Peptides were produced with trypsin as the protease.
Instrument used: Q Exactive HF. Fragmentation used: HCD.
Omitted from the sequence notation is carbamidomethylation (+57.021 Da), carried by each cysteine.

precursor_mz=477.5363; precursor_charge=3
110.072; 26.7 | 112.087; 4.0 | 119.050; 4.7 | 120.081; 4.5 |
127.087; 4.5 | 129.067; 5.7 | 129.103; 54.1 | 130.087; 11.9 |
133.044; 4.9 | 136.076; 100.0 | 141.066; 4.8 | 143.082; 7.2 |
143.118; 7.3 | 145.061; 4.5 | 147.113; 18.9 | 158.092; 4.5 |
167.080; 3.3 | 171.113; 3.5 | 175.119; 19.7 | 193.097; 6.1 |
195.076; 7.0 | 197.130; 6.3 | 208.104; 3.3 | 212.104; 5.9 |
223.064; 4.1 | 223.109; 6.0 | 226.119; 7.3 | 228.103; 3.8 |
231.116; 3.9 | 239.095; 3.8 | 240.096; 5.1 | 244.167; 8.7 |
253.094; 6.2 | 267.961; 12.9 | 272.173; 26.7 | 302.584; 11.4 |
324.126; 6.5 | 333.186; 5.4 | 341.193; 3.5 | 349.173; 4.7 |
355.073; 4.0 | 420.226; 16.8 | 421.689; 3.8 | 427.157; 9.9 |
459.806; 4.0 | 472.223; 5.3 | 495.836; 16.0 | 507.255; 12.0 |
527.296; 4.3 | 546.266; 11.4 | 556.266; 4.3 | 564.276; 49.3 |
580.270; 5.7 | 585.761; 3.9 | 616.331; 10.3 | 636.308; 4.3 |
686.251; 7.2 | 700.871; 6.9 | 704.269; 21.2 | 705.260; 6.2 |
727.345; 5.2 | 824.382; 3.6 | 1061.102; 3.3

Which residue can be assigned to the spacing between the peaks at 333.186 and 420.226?
The spacing of 87.040 matches serine (S), whose residue mass is 87.032.

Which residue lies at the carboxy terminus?
It is arginine (R).

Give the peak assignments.
110.072 -> Imm-H; 112.087 -> Imm-R-NH3; 136.076 -> Imm-Y; 145.061 -> int GS; 158.092 -> y(1)-NH3; 175.119 -> y(1); 253.094 -> b(2); 324.126 -> b(6)²⁺; 333.186 -> y(3); 420.226 -> y(4); 427.157 -> b(4); 507.255 -> y(5); 546.266 -> y(6)-H2O; 564.276 -> y(6); 686.251 -> b(7)-H2O; 704.269 -> b(7); 727.345 -> y(7)

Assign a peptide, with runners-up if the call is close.
HDSSYGGYGSSASR
Chance of being right: 0.99
Lower-ranked matches: nothing close

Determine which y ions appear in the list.
y1, y3, y4, y5, y6 and y7.

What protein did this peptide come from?
U1-type domain-containing protein (GEV33_007412, A0A8J6HAU6), residues 117 to 130.

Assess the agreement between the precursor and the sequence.
Calculated m/z 477.5359 implies an error of +0.9 ppm.